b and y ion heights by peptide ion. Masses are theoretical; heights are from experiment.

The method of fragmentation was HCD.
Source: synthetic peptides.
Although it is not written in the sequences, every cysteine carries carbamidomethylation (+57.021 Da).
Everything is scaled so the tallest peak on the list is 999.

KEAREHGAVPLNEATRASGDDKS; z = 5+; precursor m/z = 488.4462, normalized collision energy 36
106.050  19 y1
232.603  1 y4²⁺
234.145  62 y2
261.114  2 y5²⁺
270.140  10 b7³⁺
293.819  18 b8³⁺
304.630  3 y6²⁺
307.666  1 b5²⁺
326.842  21 b9³⁺
340.148  4 y7²⁺
349.172  68 y3
359.193  13 b10³⁺
376.196  19 b6²⁺
404.707  75 b7²⁺
417.525  2 y12³⁺
440.225  539 b8²⁺
464.199  5 y4
468.723  68 y9²⁺
477.916  3 b13³⁺
485.283  2 b4
487.571  10 y14³⁺
489.759  999 b9²⁺
504.241  98 y10²⁺
521.220  12 y5
538.286  83 b10²⁺
544.273  4 y16³⁺
568.763  54 y11²⁺
594.828  51 b11²⁺
625.784  96 y12²⁺
651.849  20 b12²⁺
679.289  4 y7
682.326  7 y13²⁺
697.351  2 b20³⁺
716.371  3 b13²⁺
730.852  4 y14²⁺
751.385  7 b6
808.406  3 b7
835.390  2 y8
879.443  12 b8
880.464  5 b16²⁺
936.438  4 y9
978.512  18 b9
1007.475  5 y10